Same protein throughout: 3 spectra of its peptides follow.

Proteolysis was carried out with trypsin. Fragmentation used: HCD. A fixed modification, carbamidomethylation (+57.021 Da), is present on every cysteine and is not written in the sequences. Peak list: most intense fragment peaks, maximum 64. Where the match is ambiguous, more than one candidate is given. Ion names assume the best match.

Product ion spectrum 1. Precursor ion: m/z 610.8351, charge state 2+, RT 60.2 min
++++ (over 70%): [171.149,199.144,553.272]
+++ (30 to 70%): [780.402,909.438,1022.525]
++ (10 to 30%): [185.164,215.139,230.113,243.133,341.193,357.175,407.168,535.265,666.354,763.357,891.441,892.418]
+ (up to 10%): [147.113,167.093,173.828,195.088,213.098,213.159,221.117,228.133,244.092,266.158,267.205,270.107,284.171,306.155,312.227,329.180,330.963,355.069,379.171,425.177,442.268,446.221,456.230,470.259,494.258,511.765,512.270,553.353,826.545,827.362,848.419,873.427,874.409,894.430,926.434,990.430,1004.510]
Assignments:
mz,ion
147.11,y(1)+ +K
284.17,y(2)+ +H
341.19,y(3)+ +G
553.27,y(5)+ +PD
666.35,y(6)+ +L
780.40,y(7)+ +N
909.44,y(8)+ +E
1022.53,y(9)+ +I
511.77,y(9)++
199.14,b(2)+ +VV
312.23,b(3)+ +I
266.16,y(2)-H2O+
535.27,y(5)-H2O+
892.42,y(8)-NH3+
446.22,y(8)-H2O++
1004.51,y(9)-H2O+
171.15,a(2)+
167.09,internal GH-CO
185.16,internal VI-CO
195.09,internal GH
213.16,internal VI
215.14,internal IE-CO
228.13,internal NL
243.13,internal IE
244.09,internal EN
270.11,internal PDG
357.18,internal IEN
407.17,internal PDGH
470.26,internal IENL
Peptide: VVIENLPDGHK, probability 99%

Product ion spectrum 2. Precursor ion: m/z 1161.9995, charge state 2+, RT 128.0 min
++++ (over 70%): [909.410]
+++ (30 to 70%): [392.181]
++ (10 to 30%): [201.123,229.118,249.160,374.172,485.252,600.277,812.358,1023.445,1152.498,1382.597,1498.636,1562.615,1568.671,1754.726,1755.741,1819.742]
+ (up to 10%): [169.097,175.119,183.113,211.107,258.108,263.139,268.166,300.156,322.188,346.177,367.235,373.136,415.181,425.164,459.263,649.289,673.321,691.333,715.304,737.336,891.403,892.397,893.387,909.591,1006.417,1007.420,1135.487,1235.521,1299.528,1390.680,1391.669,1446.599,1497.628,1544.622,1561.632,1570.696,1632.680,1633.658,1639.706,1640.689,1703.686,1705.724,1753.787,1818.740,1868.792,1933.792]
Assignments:
mz,ion
175.12,y(1)+ +R
322.19,y(2)+ +F
485.25,y(3)+ +Y
600.28,y(4)+ +D
715.30,y(5)+ +D
812.36,y(6)+ +P
909.41,y(7)+ +P
1023.45,y(8)+ +N
1152.50,y(9)+ +E
1299.53,y(10)+ +M[Oxidation]
1446.60,y(11)+ +F
1561.63,y(12)+ +D
1632.68,y(13)+ +A
1703.69,y(14)+ +A
1818.74,y(15)+ +D
229.12,b(2)+ +EV
392.18,b(3)+ +Y
691.33,b(6)+ +IDA
891.40,y(7)-H2O+
1006.42,y(8)-NH3+
1382.60,y(11)-CH4SO+
1497.63,y(12)-CH4SO+
1568.67,y(13)-CH4SO+
1639.71,y(14)-CH4SO+
1754.73,y(15)-CH4SO+
211.11,b(2)-H2O+
374.17,b(3)-H2O+
673.32,b(6)-H2O+
1705.72,b(15)-H2O+
201.12,a(2)+
258.11,internal DAA
263.14,internal VY
300.16,internal IDA
373.14,internal DAAD
425.16,internal PPDD
1007.42,y(8)-NH3+ isotope
1498.64,y(12)-CH4SO+ isotope
1755.74,y(15)-CH4SO+ isotope
1819.74,y(15)+ isotope
Peptide: EVYIDAADFM[Oxidation]ENPPDDYFR, probability 99%

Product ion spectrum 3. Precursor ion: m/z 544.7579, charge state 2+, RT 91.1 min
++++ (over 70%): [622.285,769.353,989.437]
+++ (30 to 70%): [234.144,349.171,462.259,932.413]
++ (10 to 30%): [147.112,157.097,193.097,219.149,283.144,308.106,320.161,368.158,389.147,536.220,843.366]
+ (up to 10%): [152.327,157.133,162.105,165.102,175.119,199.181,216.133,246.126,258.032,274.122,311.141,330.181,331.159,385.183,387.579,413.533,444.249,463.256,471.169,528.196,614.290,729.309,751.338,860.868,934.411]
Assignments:
mz,ion
147.11,y(1)+ +K
234.14,y(2)+ +S
349.17,y(3)+ +D
462.26,y(4)+ +L
622.29,y(5)+ +C
769.35,y(6)+ +F
385.18,y(6)++
932.41,y(7)+ +Y
989.44,y(8)+ +G
157.10,b(2)+ +VG
320.16,b(3)+ +Y
216.13,y(2)-H2O+
331.16,y(3)-H2O+
444.25,y(4)-H2O+
751.34,y(6)-H2O+
246.13,internal CL-CO
274.12,internal CL
283.14,internal YF-CO
308.11,internal FC
311.14,internal YF
368.16,internal GYF
389.15,internal CLD
471.17,internal YFC
536.22,internal FCLD
Peptide: VGYFCLDSK, probability 99%

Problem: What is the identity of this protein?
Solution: Glutamine--tRNA ligase (glnS, A0A1Z3N9S1, Bdellovibrio bacteriovorus).

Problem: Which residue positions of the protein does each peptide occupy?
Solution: VVIENLPDGHK (356-366), EVYIDAADFMENPPDDYFR (390-408), VGYFCLDSK (532-540).

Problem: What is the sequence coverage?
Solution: Covered residues: 39/559 (7%).